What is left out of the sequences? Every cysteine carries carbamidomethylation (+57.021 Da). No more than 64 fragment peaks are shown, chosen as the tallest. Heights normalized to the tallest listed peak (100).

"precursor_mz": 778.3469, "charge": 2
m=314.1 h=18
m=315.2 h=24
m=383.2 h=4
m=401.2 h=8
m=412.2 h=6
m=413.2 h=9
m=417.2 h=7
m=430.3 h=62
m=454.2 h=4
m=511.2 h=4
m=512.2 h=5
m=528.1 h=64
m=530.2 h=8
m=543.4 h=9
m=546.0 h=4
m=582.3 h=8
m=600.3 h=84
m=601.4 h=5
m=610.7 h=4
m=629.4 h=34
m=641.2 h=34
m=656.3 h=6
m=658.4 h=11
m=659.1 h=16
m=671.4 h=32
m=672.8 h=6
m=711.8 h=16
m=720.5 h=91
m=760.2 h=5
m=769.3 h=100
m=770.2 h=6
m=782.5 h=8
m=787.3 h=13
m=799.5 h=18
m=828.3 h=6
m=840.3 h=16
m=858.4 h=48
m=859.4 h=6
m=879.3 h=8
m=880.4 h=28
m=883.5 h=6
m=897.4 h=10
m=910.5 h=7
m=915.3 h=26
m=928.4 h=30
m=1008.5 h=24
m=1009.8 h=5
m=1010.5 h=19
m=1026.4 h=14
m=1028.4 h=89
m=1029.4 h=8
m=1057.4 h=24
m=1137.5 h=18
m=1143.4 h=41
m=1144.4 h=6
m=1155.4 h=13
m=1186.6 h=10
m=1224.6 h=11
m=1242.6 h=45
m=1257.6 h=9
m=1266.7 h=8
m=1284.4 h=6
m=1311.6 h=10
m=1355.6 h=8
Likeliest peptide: ISAEEEQAGLDVS[+79.9663]K
Probability: 99%
Theoretical neutral mass: 1554.6814 Da; Error: -1.4 ppm; Cleavages seen: 11 of 13; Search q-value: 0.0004; Precursor neutral mass: 1554.679 Da
Fragment ions:
1028.4 b10
600.3 y6-H3PO4
528.1 y4
430.3 y4-H3PO4
858.4 b8
1242.6 b12
1143.4 b11
641.2 y5
629.4 y12-H3PO4^2
671.4 y7-H3PO4
928.4 y9-H3PO4
880.4 y8-NH3
915.3 b9
1057.4 y10-H3PO4
315.2 y3-H3PO4
1008.5 y9-H2O
1010.5 b10-H2O
799.5 y8-H3PO4
314.1 y2
659.1 b6
840.3 b8-H2O
1026.4 y9
787.3 b7
1155.4 y10
1224.6 b12-H2O
1311.6 b13-H3PO4
897.4 y8
1186.6 y11-H3PO4
543.4 y5-H3PO4
1257.6 y12-H3PO4
413.2 y3
530.2 b5
1029.4 b10 isotope
401.2 b4
1355.6 y12
879.3 y8-H2O
672.8 y13-H3PO4^2
1144.4 b11 isotope
1284.4 y11
859.4 b8 isotope
512.2 b5-H2O
601.4 y6-H3PO4 isotope
511.2 y4-NH3
383.2 b4-H2O

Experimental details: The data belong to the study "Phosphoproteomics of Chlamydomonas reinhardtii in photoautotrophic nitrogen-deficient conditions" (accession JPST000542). Experimental condition: organism: Chlamydomonas reinhardtii; material: cells; medium: photoautotrophic, nitrogen-deficient, air with 5% CO2. Protease used: trypsin. Instrument used: LTQ Orbitrap. Expect fragment mass errors of up to 0.5 m/z.